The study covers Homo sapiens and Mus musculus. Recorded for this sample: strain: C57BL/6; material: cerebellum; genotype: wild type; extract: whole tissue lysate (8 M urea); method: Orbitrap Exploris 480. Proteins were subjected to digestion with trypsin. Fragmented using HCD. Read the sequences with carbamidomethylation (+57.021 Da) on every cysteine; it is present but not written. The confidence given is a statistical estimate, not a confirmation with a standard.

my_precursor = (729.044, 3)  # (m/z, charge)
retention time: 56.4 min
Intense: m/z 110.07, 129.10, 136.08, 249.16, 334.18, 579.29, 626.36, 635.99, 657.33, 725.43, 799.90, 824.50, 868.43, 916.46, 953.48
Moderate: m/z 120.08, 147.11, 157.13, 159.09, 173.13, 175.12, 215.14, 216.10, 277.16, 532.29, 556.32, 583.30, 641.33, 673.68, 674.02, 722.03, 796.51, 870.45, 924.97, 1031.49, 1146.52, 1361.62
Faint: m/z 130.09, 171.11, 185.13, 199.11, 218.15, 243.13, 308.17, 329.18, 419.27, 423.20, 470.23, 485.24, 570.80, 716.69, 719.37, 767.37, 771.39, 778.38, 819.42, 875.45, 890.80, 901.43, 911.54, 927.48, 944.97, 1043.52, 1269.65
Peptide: RQVLEVVSQDDPTWWQAK
Confidence: fairly high
Mods: none
Explained intensity: 30%
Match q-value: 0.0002
Measured neutral mass: 2184.110 Da
Peak labels: {"b6": 725.43, "b4 2+": 249.16, "y1-H2O": 129.10, "b7": 824.50, "y7": 916.46, "b5": 626.36, "y1": 147.11, "y4": 532.29, "y9": 1146.52, "a7": 796.51, "y8": 1031.49, "imm(W)": 159.09, "y11": 1361.62, "y2": 218.15, "y6": 819.42, "y1-NH3": 130.09, "b11": 1269.65, "b8": 911.54, "y15 2+": 901.43, "y3-NH3": 329.18}